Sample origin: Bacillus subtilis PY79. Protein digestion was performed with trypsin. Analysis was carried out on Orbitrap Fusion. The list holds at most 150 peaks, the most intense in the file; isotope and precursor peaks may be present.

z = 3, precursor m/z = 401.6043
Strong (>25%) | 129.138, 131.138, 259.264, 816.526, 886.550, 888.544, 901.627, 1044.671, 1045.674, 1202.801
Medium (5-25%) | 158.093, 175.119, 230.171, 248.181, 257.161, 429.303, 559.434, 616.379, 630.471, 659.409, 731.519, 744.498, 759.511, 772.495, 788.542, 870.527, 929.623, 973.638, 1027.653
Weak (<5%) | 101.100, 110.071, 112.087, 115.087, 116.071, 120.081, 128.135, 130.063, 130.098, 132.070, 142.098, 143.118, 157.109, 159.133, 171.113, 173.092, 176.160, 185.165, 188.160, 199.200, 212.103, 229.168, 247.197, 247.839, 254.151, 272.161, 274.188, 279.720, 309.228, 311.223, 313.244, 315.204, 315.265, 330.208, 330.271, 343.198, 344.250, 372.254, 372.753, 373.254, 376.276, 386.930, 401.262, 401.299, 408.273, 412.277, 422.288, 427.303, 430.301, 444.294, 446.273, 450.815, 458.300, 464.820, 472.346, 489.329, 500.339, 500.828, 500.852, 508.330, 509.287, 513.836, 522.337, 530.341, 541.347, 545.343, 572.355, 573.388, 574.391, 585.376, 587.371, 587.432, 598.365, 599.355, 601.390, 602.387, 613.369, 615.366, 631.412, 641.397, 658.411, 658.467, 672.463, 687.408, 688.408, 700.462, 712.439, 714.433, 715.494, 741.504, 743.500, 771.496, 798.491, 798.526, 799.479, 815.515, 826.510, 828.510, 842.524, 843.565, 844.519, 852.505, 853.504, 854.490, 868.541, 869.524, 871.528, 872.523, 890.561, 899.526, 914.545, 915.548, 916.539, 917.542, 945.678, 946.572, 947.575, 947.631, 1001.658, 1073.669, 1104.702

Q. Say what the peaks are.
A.
- 129.138: reporter ion
- 901.627: a5
- 1202.801: parent
- 131.138: reporter ion
- 175.119: y1
- 230.171: whole tag
- 929.623: b5
- 759.511: b3
- 616.379: y6
- 559.434: a1
- 731.519: a3
- 630.471: a2
- 158.093: y1-NH3
- 257.161: y2-NH3
- 545.343: y5
- 444.294: y4
- 587.432: b1
- 658.467: b2
- 798.526: b4-H2O
- 274.188: y2
- 112.087: imm R-NH3
- 741.504: b3-H2O
- 128.135: reporter ion
- 343.198: internal-ATGI
- 272.161: internal-TGI
- 599.355: y6-NH3
- 157.109: y1-H2O
- 254.151: internal-TGI-H2O
- 598.365: y6-H2O

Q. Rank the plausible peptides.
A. (+229.16)-K(+229.16)ATGIVR
Probability: 99%

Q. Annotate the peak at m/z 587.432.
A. The identity of the m/z 587.432 peak is b1: the first residue (K), charge 1+.

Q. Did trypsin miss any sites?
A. 1 altogether: after K1.